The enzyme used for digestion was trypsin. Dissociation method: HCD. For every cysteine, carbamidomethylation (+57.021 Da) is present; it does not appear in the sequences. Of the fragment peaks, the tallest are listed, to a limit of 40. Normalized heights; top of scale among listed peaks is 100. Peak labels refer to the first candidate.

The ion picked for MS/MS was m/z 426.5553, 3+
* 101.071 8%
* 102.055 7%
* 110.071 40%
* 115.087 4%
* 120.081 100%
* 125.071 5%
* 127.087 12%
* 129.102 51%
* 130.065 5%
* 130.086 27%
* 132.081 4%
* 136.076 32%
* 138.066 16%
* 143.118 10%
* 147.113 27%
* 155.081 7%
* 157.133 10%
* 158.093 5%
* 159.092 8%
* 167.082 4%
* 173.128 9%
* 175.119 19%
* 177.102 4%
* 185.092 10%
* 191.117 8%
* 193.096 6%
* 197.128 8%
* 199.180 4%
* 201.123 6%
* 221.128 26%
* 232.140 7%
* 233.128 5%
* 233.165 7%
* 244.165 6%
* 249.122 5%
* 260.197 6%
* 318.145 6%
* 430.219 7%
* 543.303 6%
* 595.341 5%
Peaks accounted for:
* 110.07 = imm H
* 120.08 = imm F
* 127.09 = int PG-CO
* 129.10 = y1-H2O
* 130.09 = y1-NH3
* 136.08 = imm Y
* 147.11 = y1
* 155.08 = int PG
* 185.09 = a2
* 260.20 = y2
* 318.15 = int PGY
* 595.34 = y5
Candidates, best first:
#1 DPGYIHTSFLK	0.90
PTMs: none
Matched intensity: 59%
Bond coverage: 3 of 10
Measured neutral mass: 1276.644 Da